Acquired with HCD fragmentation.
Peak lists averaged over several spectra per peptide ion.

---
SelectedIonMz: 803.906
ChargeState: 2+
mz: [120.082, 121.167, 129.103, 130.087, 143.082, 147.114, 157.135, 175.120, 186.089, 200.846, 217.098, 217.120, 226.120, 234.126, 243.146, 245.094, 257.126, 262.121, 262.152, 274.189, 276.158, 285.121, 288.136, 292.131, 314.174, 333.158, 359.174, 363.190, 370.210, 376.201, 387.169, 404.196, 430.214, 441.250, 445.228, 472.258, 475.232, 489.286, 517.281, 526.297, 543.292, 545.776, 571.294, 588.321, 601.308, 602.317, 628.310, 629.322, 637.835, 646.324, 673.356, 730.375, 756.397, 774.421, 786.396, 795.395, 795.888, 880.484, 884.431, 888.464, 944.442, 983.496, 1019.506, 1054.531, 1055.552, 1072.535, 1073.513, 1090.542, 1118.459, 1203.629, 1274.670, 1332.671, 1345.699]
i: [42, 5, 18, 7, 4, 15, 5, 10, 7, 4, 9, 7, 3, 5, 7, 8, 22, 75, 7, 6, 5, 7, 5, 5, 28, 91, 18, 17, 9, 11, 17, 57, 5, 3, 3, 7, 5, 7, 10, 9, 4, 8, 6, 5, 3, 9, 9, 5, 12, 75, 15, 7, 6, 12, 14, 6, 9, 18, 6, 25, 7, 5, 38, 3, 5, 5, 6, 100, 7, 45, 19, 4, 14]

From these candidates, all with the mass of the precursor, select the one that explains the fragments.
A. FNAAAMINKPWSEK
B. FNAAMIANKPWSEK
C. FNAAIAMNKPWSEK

Which one? C, FNAAIAMNKPWSEK.

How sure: 0.99
Explained peaks:
y9	1090.542
b3	333.158
b2	262.121
y5	646.324
b4	404.196
y10	1203.629
Imm-F	120.082
y8	1019.506
y7	888.464
NAA internal	257.126
y11	1274.670
y1-H2O	129.103
b4-NH3	387.169
y3	363.190
y12(2+)	673.356
y1	147.114
y12	1345.699
y6	774.421
y11(2+)	637.835
a4	376.201
b5	517.281
y10(2+)	602.317
prec-NH3(2+) 13C	795.888
NAAI internal	370.210
y5-H2O	628.310
b2-NH3	245.094
y9(2+)	545.776
NA internal	186.089
NK internal	243.146
y1-NH3	130.087
y13(2+)	730.375
a5	489.286
prec-NH3(2+)	795.395
y9-NH3	1073.513
b6-NH3	571.294
IAMN internal	430.214
a2	234.126
b6	588.321
y9-H2O	1072.535
y11-NH3(2+)	629.322
y2	276.158
AA internal	143.082
AMNK internal	445.228